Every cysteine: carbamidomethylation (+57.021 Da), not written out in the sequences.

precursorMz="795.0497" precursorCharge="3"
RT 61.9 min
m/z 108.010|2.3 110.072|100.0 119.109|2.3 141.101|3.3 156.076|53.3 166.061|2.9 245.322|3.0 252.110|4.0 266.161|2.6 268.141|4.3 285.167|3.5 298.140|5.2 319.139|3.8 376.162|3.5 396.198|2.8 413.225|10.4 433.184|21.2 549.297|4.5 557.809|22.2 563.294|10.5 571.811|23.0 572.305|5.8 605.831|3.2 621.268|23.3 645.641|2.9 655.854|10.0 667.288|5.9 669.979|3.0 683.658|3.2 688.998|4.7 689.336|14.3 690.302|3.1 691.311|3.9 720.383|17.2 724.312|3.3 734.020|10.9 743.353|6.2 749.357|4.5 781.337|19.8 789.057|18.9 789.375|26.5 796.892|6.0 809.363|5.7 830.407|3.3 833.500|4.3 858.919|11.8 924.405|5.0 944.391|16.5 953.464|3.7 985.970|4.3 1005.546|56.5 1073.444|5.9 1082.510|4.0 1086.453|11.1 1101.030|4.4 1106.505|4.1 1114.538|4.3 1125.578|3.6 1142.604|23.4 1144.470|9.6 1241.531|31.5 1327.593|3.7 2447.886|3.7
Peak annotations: 110.072 [H immonium]; 156.076 [y1]; 252.110 [int(HGG)]; 268.141 [b2-17]; 285.167 [b2]; 298.140 [int(PAE)]; 319.139 [y2]; 376.162 [y3]; 396.198 [b3-17]; 413.225 [b3]; 433.184 [y4]; 563.294 [b10-17^2]; 571.811 [b10^2]; 621.268 [y12^2]; 655.854 [b12^2]; 667.288 [y6]; 720.383 [b13^2]; 724.312 [y7]; 781.337 [y8]; 789.057 [p-18^3]; 789.375 [p-17^3]; 830.407 [b15^2]; 833.500 [b7]; 858.919 [b16^2]; 944.391 [y9]; 985.970 [y19^2]; 1005.546 [b9]; 1073.444 [y10]; 1114.538 [b21^2]; 1125.578 [b10-17]; 1142.604 [b10]; 1144.470 [y11]; 1241.531 [y12]
Rank 1: QRQPPLLGDHPAEYGGPHGGYH
Confidence in the match: 98%
Chemical formula: C106H151N33O31
Theoretical neutral mass: 2382.1254 Da
Bond coverage: 15 of 21
Observed mass: 2382.127 Da
Residues the ladder does not order: Q1-R2, P4-L7, G8-D9, P17-H18

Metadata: The sample analysed here came from Homo sapiens. Note that fragmentation was by HCD.